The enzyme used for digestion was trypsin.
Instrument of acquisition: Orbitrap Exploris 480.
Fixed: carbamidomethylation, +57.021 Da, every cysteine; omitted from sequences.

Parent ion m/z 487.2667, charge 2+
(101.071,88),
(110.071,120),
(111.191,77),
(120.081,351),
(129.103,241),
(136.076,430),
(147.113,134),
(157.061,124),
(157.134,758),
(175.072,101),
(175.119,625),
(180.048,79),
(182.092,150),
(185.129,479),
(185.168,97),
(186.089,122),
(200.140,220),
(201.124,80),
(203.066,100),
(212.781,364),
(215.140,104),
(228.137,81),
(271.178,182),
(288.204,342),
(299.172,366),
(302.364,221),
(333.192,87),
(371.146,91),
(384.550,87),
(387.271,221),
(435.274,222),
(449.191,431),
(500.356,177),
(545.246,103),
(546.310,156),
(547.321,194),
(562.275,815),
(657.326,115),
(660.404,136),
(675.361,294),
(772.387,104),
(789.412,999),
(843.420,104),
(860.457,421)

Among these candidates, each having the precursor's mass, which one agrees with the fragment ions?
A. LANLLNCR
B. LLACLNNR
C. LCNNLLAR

A, sequence LANLLNCR. The matched b and y ions number 7 for A, 2 for B and 2 for C.

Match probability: 99%
Peak annotations:
y6: 789.41
y4: 562.28
a2: 157.13
y1: 175.12
b2: 185.13
y3: 449.19
b3: 299.17
y5: 675.36
NL-CO internal: 200.14
a3: 271.18
AN internal: 186.09
y7-NH3: 843.42
y6-NH3: 772.39
y4-NH3: 545.25
NL internal: 228.14